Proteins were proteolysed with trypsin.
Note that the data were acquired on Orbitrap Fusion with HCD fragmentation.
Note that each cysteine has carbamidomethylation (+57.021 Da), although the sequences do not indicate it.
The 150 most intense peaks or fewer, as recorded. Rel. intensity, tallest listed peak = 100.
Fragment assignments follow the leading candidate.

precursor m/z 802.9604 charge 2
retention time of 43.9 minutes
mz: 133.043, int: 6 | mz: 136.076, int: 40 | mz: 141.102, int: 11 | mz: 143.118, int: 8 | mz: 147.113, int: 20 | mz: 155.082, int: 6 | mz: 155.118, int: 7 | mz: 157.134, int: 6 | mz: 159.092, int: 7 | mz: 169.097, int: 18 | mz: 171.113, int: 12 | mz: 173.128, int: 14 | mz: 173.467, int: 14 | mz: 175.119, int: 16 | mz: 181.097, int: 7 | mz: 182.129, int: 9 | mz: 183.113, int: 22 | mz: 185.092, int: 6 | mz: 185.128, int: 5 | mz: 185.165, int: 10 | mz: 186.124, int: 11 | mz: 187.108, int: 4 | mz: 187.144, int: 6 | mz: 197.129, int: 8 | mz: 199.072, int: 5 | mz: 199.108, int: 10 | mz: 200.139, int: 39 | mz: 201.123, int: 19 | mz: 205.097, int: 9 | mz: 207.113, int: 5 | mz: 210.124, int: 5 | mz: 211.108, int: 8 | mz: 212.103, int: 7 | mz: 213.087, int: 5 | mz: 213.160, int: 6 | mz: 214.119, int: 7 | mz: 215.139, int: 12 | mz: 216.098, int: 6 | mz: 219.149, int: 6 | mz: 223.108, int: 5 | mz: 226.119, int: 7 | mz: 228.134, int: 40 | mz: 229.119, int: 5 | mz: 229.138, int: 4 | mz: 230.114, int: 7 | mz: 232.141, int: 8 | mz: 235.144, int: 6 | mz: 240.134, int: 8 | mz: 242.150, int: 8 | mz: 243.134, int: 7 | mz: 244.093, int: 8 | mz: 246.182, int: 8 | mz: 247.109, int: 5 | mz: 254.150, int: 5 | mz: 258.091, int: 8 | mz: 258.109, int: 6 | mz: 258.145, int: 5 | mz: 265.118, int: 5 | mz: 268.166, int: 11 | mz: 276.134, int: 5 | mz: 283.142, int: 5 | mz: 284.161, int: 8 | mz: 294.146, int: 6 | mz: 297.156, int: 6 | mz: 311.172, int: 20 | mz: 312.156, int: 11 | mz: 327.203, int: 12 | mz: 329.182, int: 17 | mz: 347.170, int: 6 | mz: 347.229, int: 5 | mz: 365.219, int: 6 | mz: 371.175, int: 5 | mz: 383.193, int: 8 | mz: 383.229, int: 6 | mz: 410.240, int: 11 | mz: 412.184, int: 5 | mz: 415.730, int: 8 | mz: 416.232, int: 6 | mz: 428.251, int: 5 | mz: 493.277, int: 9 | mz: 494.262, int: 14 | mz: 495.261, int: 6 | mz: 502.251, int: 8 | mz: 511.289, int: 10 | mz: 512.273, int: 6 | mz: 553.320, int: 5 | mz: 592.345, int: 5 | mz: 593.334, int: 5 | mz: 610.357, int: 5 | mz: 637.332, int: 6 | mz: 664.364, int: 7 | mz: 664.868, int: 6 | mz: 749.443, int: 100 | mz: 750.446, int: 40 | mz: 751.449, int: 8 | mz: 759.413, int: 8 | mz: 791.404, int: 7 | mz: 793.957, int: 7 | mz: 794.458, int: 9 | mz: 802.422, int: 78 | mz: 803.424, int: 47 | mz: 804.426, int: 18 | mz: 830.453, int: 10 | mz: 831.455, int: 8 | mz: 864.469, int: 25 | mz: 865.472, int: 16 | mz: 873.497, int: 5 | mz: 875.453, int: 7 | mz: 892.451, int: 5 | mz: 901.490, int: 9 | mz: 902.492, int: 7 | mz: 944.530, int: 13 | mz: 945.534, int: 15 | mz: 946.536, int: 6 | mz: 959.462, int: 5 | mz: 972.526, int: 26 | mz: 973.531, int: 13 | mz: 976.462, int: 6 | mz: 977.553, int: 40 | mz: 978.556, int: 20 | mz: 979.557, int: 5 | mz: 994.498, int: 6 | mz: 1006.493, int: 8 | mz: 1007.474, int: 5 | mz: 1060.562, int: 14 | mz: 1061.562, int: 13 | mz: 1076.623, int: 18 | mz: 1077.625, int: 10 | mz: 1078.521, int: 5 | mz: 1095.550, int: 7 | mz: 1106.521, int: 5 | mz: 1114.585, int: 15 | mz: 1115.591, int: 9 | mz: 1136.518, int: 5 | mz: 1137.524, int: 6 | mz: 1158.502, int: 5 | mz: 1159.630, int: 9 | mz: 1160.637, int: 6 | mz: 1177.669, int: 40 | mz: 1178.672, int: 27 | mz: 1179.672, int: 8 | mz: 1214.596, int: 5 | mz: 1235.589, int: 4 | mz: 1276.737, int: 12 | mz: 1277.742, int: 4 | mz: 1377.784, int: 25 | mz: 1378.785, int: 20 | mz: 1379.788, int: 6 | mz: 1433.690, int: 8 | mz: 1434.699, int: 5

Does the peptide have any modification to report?
None to report.

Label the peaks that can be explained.
175.119 = y1; 553.320 = y5; 749.443 = y7; 864.469 = y8; 977.553 = y9; 1076.623 = y10; 1177.669 = y11; 1276.737 = y12; 1377.784 = y13; 228.134 = b2; 329.182 = b3; 428.251 = b4; 210.124 = b2-H2O; 211.108 = b2-NH3; 311.172 = b3-H2O; 312.156 = b3-NH3; 410.240 = b4-H2O; 511.289 = b5-H2O; 512.273 = b5-NH3; 610.357 = b6-H2O; 200.139 = a2; 793.957 = precursor-H2O(2+); 254.150 = int PVG; 229.138 = b2+i; 750.446 = y7+i; 751.449 = y7+2i; 794.458 = precursor-H2O(2+)+i; 865.472 = y8+i; 978.556 = y9+i; 979.557 = y9+2i; 1077.625 = y10+i; 1178.672 = y11+i; 1179.672 = y11+2i; 1277.742 = y12+i; 1378.785 = y13+i; 1379.788 = y13+2i

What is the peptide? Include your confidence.
QVTVTVIDPVGLHAR
Probability: 0.99

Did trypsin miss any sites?
None were missed.

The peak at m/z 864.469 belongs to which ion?
At m/z 864.469: y8, corresponding to the last 8 residues (DPVGLHAR), charge 1+.

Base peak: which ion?
At m/z 749.443 the ion is y7, which denotes the last 7 residues (PVGLHAR), charge 1+.

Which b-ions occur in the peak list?
b2, b3 and b4.